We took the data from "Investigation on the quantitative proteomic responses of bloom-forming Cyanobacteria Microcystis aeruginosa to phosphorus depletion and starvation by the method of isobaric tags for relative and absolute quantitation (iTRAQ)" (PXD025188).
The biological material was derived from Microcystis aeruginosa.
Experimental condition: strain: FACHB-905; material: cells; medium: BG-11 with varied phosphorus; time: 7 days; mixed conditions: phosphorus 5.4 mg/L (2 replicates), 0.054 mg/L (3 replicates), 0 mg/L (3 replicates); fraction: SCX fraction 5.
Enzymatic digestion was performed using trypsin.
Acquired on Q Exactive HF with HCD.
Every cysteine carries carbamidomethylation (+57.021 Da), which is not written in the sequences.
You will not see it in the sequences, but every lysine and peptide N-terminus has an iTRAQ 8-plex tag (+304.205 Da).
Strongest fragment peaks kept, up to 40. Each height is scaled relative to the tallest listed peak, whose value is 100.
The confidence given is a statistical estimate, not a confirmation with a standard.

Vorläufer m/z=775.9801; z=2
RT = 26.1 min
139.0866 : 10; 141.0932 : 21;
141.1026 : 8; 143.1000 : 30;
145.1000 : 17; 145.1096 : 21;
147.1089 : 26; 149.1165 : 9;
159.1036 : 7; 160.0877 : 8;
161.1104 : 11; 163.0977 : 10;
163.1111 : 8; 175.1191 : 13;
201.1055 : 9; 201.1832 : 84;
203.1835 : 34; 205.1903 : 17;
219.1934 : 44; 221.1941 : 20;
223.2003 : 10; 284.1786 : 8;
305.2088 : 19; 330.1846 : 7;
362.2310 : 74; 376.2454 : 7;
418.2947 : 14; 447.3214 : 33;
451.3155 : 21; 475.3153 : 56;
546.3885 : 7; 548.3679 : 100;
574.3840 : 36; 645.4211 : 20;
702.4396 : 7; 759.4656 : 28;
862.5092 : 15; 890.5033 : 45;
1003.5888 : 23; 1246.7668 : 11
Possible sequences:
  GIVAGGMIPK (confidence 0.99)
Elemental formula: C56[13C]14H123N17[15N]2O17S; Share of listed intensity explained: 51%; Cleavages seen: 9 of 9; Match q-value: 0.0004; Taxon: Microcystis aeruginosa; Neutral mass: 1549.946 Da; Order not shown by the fragments: none
Fragment matches:
- 548.37: y2
- 362.23: b1
- 475.32: b2
- 890.50: b7
- 574.38: b3
- 447.32: a2
- 759.47: b6
- 1003.59: b8
- 451.32: y1
- 645.42: b4
- 305.21: intact tag
- 862.51: a7
- 702.44: b5
- 546.39: a3